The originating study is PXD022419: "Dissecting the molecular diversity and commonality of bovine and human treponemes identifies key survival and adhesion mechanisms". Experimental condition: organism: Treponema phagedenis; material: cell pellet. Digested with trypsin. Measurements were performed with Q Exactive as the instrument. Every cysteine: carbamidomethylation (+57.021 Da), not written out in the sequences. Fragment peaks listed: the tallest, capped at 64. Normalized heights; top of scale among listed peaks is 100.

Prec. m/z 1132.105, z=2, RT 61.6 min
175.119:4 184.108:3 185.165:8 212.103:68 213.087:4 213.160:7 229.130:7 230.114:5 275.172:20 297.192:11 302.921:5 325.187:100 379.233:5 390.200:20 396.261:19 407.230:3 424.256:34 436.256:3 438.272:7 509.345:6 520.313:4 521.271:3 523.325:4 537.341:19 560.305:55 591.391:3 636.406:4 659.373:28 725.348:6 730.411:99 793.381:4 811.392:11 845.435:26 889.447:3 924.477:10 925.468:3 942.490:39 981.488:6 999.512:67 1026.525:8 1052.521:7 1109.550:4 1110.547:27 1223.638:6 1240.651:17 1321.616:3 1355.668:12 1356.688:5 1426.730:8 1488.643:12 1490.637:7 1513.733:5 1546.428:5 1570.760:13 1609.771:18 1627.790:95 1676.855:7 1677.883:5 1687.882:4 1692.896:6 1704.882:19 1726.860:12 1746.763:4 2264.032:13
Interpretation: VLPNLVGGSADLQGPN[+0.9840]AVGIDGAK (high)
Modifications: deamidation on N16
Calculated monoisotopic mass: 2262.1856 Da
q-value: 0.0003
From protein: Transketolase (tkt, A0A0B7GWP7)
Position in protein: 371-394
Observed mass: 2262.195 Da
Annotated peaks: 184.108 internal PN-CO, 185.165 a_2, 212.103 internal PN, 213.087 internal PN[+0.9840], 213.160 b_2, 275.172 y_3, 325.187 internal LPN, 390.200 y_4, 396.261 a_4, 407.230 b_4-NH3, 424.256 b_4, 438.272 internal LPNL, 509.345 a_5, 520.313 b_5-NH3, 537.341 b_5, 560.305 y_6, 636.406 b_6, 659.373 y_7, 730.411 y_8, 845.435 y_9, 924.477 y_10-H2O, 925.468 y_10-NH3, 942.490 y_10, 999.512 y_11, 1109.550 y_12-H2O, 1110.547 y_12-NH3, 1223.638 y_13-NH3, 1240.651 y_13, 1355.668 y_14, 1426.730 y_15, 1570.760 y_17, 1609.771 y_18-H2O, 1627.790 y_18, 1726.860 y_19